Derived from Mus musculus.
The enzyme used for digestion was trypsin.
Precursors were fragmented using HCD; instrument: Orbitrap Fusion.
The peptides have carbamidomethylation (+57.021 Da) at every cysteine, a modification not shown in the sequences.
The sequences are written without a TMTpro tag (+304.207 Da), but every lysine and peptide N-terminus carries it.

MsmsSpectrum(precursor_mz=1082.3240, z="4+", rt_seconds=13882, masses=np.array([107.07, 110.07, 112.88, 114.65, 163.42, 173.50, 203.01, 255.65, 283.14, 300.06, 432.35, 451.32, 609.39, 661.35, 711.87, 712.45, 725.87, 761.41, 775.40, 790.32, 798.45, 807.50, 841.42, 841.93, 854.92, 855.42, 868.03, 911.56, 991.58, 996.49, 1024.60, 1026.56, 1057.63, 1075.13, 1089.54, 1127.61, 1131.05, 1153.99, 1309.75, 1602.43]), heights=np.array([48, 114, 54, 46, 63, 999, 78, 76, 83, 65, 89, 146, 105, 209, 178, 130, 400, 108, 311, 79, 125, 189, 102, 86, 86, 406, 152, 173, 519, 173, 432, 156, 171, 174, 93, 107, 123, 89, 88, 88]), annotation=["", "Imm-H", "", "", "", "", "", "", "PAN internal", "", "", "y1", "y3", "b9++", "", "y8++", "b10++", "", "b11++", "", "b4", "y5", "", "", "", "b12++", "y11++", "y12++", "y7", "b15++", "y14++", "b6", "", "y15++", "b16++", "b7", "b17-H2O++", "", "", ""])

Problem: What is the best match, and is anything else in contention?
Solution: AFQFVETHGEVCPANWTPESPTIKPSPTASK
Assignment confidence: 0.99

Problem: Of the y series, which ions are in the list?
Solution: y1, y3, y5, y7, y8, y11, y12, y14 and y15.

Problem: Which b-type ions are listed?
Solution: b4, b6, b7, b9, b10, b11, b12, b15 and b16.

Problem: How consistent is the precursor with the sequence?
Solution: The m/z should be 1082.3226 in theory, so the error is +1.3 ppm.